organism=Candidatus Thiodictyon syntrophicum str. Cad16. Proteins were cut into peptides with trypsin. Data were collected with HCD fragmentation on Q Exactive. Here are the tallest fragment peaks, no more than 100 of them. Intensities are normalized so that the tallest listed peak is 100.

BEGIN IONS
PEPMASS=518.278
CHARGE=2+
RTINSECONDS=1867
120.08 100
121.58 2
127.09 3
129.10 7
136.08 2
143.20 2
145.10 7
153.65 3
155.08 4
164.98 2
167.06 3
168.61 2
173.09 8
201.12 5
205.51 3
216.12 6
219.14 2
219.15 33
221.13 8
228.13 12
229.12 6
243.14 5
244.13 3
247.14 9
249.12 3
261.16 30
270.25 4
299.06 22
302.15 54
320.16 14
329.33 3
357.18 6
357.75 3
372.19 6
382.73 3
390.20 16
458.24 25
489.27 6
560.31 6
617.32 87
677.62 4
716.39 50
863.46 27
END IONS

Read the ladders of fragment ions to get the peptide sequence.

Converting the precursor at m/z 518.278 (2+) to neutral mass gives 1034.541 Da.

y-ion ladder, read starting at the C-terminus, from H2O plus a proton (19.018):
y2 261.16: +242.14 = a mass that would fit E + L/I, or K + N
y3 390.20: +129.04 = E
y4 489.27: +99.07 = V
y5 560.31: +71.04 = A
y6 617.32: +57.01 = G
y7 716.39: +99.07 = V
y8 863.46: +147.07 = F
Between the last y ion and the whole peptide (MH+): 172.09 = a mass that would fit A + T

Take a proton (1.007) as the start and read the b series from the N-terminus:
b2 173.09: +172.08 = a mass that would fit A + T
b3 320.16: +147.07 = F

From these steps alone: <172.08>FVGAVE<242.14>.

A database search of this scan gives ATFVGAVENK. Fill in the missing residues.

The gap of 172.08 is AT, calculated 172.085.
The gap of 242.14 is NK, calculated 242.138.
Peptide mass: 1034.540 Da (calculated).

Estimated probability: 0.99
Annotation: 120.08 imm F; 129.10 y1-H2O; 145.10 a2; 155.08 b2-H2O; 173.09 b2; 201.12 int(VE-CO); 219.15 int(FV-CO); 221.13 int(TF-CO); 228.13 int(VGA); 229.12 int(VE); 243.14 y2-H2O; 244.13 y2-NH3; 247.14 int(FV); 249.12 int(TF); 261.16 y2; 302.15 b3-H2O; 320.16 b3; 357.18 int(GAVE); 372.19 y3-H2O; 390.20 y3; 458.24 b5-H2O; 489.27 y4; 560.31 y5; 617.32 y6; 716.39 y7; 863.46 y8